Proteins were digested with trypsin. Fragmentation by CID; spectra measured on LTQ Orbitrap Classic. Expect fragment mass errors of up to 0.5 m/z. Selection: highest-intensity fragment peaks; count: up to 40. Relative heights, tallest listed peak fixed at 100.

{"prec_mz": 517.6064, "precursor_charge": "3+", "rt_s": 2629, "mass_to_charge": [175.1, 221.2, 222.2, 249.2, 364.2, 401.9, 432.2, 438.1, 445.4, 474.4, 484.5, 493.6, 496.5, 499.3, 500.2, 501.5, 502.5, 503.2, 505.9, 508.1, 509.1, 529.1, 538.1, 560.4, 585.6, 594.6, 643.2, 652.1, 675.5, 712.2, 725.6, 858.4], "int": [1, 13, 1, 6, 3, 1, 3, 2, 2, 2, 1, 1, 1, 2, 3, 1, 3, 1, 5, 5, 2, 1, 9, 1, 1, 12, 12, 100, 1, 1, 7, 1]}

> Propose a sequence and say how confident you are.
{"TFDLAEKADDLKGK": 0.99}

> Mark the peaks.
502.5 (y9^2); 538.1 (y10^2); 594.6 (y11^2); 652.1 (y12^2); 725.6 (y13^2); 249.2 (b2); 364.2 (b3); 643.2 (y12-H2O^2); 221.2 (a2)